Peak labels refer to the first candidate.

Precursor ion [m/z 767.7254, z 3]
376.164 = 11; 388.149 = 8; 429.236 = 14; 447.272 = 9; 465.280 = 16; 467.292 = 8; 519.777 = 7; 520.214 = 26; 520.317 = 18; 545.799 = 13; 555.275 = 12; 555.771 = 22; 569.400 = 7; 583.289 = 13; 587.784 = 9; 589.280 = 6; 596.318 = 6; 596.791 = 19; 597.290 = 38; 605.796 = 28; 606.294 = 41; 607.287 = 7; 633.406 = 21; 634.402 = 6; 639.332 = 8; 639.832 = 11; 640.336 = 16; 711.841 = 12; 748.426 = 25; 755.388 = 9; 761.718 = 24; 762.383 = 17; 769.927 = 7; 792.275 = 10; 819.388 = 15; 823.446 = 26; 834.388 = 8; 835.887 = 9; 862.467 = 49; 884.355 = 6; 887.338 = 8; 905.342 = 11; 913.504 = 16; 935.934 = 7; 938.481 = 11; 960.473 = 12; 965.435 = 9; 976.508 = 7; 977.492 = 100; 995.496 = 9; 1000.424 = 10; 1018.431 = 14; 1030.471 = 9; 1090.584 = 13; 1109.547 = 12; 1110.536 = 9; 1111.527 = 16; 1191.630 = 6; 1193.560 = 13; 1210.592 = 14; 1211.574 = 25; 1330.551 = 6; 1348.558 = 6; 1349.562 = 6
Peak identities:
545.799: y9^2+
555.771: b10^2+
596.318: y10^2+
597.290: b11-H2O^2+
606.294: b11^2+
761.718: precursor-H2O^3+
762.383: b14^2+
960.473: y8-NH3
977.492: y8
995.496: b9
1090.584: y9
1110.536: b10
1191.630: y10
1193.560: b11-H2O
1211.574: b11
Possible identities:
1. GIC[+71.0371]AISHLEDTLAQLEDFVR (prob. 50%)

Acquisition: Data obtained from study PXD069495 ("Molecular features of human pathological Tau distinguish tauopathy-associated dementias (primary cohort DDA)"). The sample was sourced from Homo sapiens. The sample: material: cerebral cortex; clinical group: chronic traumatic encephalopathy; extract: sarkosyl-insoluble fraction. Protein digestion was performed with trypsin. The spectra were recorded on timsTOF Pro.